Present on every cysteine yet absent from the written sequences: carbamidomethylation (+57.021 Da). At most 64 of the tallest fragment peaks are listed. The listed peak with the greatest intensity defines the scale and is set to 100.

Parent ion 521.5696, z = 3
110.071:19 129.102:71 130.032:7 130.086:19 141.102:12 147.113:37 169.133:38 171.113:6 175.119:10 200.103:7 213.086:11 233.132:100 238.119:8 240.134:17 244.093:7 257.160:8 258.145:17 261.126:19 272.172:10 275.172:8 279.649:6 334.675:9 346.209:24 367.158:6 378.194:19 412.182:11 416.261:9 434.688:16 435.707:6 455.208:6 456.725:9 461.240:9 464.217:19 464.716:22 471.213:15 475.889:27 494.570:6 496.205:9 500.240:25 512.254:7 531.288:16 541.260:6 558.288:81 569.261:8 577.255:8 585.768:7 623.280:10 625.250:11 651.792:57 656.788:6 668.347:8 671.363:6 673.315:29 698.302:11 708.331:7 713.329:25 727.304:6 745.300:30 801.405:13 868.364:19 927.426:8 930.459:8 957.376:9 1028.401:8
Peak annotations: 147.113 [y(1) +K], 275.172 [y(2) +Q], 346.209 [y(3) +A], 461.240 [y(4) +D], 558.288 [y(5) +P], 279.649 [y(5) 2+], 673.315 [y(6) +D], 801.405 [y(7) +K], 930.459 [y(8) +E], 623.280 [y(11) 2+ +GEE], 651.792 [y(12) 2+ +G], 708.331 [y(13) 2+ +L], 261.126 [b(2) +M(+15.99)L], 129.102 [y(1)-H2O], 130.086 [y(1)-NH3], 257.160 [y(2)-H2O], 258.145 [y(2)-NH3], 541.260 [y(5)-NH3], 456.725 [y(8)-H2O 2+], 585.768 [y(10)-H2O 2+], 698.302 [b(7)-CH4SO], 233.132 [a(2)], 500.240 [precursor-CH4SO 3+], 171.113 [internal LG], 200.103 [internal AQ], 213.086 [internal DP], 244.093 [internal GGE], 412.182 [internal PDAQ]
Possible sequences:
1) M(+15.99)LGGEEEKDPDAQK (confidence 99%)
Elemental formula: C63H103N17O27S | Mass error: -3.9 ppm | Protein match: Complexin-2 (CPLX2, Q6PUV4) | Observed mass: 1561.687 Da

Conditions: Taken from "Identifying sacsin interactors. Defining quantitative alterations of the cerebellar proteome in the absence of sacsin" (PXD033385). Species listed for the study: Homo sapiens and Mus musculus. Experimental condition: strain: C57BL/6; material: cerebellum; genotype: Sacs knockout; extract: whole tissue lysate (8 M urea); method: Orbitrap Exploris 480. Enzyme: trypsin. The peptide ions were fragmented by HCD.